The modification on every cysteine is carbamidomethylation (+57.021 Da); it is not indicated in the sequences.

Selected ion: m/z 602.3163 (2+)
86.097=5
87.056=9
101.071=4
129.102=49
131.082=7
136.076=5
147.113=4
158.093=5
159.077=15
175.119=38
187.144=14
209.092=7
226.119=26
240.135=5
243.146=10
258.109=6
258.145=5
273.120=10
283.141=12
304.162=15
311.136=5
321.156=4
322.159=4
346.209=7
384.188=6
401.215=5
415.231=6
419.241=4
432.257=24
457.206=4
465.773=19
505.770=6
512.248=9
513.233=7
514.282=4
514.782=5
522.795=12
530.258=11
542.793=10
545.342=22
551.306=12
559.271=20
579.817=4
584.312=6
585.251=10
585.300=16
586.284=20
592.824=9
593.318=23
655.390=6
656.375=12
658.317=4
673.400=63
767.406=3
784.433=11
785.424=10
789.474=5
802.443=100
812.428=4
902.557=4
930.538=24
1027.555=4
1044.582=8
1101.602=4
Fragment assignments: 175.119 is y1 +R; 304.162 is y2 +E; 432.257 is y3 +K; 545.342 is y4 +I; 673.400 is y5 +Q; 802.443 is y6 +E; 930.538 is y7 +K; 465.773 is y7(2+); 1044.582 is y8 +N; 522.795 is y8(2+); 1101.602 is y9 +G; 551.306 is y9(2+); 159.077 is b2 +TG; 273.120 is b3 +N; 401.215 is b4 +K; 530.258 is b5 +E; 658.317 is b6 +Q; 158.093 is y1-17; 415.231 is y3-17; 655.390 is y5-18; 656.375 is y5-17; 784.433 is y6-18; 785.424 is y6-17; 1027.555 is y8-17; 514.282 is y8-17(2+); 542.793 is y9-17(2+); 384.188 is b4-17; 512.248 is b5-18; 513.233 is b5-17; 505.770 is b9-18(2+); 131.082 is a2; 592.824 is p-18(2+); 593.318 is p-17(2+); 240.135 is int KE-18; 243.146 is int NK; 258.109 is int EQ; 258.145 is int KE; 86.097 is L/I immonium; 87.056 is N immonium; 101.071 is Q immonium; 514.782 is y8-17(2+) M+1
Best match: TGNKEQIKER at M+1 (0.90)
Mods: none
Calculated mass: 1201.6415 Da
Share of listed intensity explained: 71%
Cleavages seen: 9 of 9

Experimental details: Organism(s): Borreliella burgdorferi. Experimental condition: run type: fraction series; strain: B31-5A4; extract: total proteome, high pH reversed-phase fractionation; fraction: fraction 5.